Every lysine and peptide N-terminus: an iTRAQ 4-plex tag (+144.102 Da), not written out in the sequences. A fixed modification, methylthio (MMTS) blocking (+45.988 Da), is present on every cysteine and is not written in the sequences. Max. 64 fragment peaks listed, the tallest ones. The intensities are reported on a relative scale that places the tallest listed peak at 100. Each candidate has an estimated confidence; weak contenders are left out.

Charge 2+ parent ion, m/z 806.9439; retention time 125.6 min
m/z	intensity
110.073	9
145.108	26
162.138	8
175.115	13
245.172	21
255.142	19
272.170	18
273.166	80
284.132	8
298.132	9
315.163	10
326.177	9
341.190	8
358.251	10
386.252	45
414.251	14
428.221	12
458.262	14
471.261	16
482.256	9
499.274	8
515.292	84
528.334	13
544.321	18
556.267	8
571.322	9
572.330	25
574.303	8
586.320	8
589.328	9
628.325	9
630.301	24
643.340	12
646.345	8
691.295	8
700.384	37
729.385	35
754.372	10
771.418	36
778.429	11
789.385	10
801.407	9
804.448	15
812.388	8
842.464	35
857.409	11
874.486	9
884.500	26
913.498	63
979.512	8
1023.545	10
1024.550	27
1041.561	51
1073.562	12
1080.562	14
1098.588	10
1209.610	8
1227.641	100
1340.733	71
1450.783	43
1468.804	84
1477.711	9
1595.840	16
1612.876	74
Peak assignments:
- y1, 175.115
- y2, 272.170
- y4, 414.251
- y5, 515.292
- y7, 729.385
- y8, 842.464
- y9, 913.498
- y10, 1041.561
- y11, 1227.641
- y12, 1340.733
- b1, 273.166
- b2, 386.252
- b3, 572.330
- b4, 700.384
- b5, 771.418
- b6, 884.500
- b8, 1098.588
- y2-17, 255.142
- y3-17, 326.177
- y10-18, 1023.545
- y10-17, 1024.550
- y11-18, 1209.610
- a1, 245.172
- a2, 358.251
- parent, 1612.876
- tag ion, 145.108
Best candidate: QIWQAIVDTAAPR
How sure: confident
Modifications: only the fixed ones
Chemical formula: C70[13C]3H117N20[15N]O20
Matched intensity: 65%
Protein's organism: Acidithiobacillus ferrooxidans
Order taken from the database: V7-D8

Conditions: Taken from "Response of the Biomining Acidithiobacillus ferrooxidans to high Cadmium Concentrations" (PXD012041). This one is from Acidithiobacillus ferrooxidans ATCC 53993. Recorded for this sample: strain: ATCC 53993; material: cells; itraq mix: control (114), adapted to 100 mM CdSO4 (115), 60 min shock in 75 mM CdSO4 (116). Proteins were proteolysed with trypsin. Instrument used: TripleTOF 5600.